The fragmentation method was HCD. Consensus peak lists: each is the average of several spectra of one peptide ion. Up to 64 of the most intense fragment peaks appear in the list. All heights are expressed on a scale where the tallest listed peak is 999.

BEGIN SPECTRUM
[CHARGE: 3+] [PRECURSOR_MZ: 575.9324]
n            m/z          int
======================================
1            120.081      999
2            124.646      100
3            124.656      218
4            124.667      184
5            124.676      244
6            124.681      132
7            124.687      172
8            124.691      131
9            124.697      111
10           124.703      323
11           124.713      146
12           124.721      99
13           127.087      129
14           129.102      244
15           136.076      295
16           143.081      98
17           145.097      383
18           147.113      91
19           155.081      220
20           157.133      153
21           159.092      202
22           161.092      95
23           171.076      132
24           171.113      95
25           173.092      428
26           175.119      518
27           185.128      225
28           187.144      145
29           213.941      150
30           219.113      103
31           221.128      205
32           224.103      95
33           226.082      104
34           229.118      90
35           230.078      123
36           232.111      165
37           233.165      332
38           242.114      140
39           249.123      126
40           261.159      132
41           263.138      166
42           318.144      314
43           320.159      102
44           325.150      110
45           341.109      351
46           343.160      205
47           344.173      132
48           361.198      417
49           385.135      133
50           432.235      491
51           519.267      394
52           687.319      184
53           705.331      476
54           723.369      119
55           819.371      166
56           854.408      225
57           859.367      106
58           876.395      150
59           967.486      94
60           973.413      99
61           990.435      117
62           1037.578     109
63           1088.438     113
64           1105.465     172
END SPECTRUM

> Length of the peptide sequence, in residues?
Residues: 16.

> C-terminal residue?
Arginine (R).

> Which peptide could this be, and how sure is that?
  ATSTFLDNGNEGSAWR - 99%

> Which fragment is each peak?
120.081 (immonium F) | 175.119 (y(1)) | 432.235 (y(3)) | 705.331 (y(6)) | 173.092 (b(2)) | 361.198 (y(2)) | 519.267 (y(4)) | 145.097 (a(2)) | 233.165 (int. FL-CO) | 155.081 (b(2)-H2O) | 343.160 (b(4)-H2O) | 221.128 (int. TF-CO) | 159.092 (immonium W) | 687.319 (y(6)-H2O) | 1105.465 (y(10)) | 819.371 (y(7)) | 876.395 (y(8)) | 242.114 (b(3)-H2O) | 344.173 (y(2)-NH3) | 261.159 (int. FL) | 249.123 (int. TF) | 230.078 (int. DN) | 990.435 (y(9)) | 1088.438 (y(10)-NH3) | 859.367 (y(8)-NH3) | 973.413 (y(9)-NH3) | 229.118 (int. LD)

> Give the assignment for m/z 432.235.
The peak at m/z 432.235 is the ion y(3), which here means the last 3 residues (AWR), charge 1+.